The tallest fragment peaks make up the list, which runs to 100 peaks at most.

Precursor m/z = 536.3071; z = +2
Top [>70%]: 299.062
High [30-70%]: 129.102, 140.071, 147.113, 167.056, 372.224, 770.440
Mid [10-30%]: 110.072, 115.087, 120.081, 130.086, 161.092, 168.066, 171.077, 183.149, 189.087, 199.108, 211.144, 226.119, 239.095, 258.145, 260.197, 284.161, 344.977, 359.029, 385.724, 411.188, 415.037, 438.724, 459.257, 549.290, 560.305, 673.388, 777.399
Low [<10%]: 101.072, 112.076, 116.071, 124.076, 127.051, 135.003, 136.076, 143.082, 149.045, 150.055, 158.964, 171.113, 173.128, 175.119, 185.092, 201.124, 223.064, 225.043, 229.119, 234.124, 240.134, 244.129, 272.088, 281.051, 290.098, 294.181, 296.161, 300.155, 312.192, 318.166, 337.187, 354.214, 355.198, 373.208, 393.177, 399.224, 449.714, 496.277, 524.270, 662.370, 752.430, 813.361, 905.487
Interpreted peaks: y1 +K (147.113) | y3 +PQ (372.224) | y4 +S (459.257) | y5 +T (560.305) | y6 +L (673.388) | y7 +P (770.440) | y7^2+ (385.724) | b2 +TS (189.087) | b4 +IP (399.224) | y1-H2O (129.102) | y1-NH3 (130.086) | y2-NH3 (258.145) | y3-H2O (354.214) | y3-NH3 (355.198) | y7-H2O (752.430) | b2-H2O (171.077) | b3-H2O (284.161) | a2 (161.092) | int PLT-H2O (294.181) | int PLT (312.192) | int PLTSP (496.277) | Imm-Q (101.072)
Top hit: TSIPLTSPQK
ID confidence: very high
Molecular formula: C47H82N12O16
Theoretical neutral mass: 1070.5972 Da
Share of listed intensity explained: 41%
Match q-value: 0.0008
Source protein: Ganglioside GM2 activator (Gm2a, A0A8I6A5G9)
Location: 98-107
Neutral mass: 1070.600 Da

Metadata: The sample comes from Rattus norvegicus. Sample details: method: nanoLC-MS/MS, data-dependent acquisition, label-free. Digestion was done with trypsin.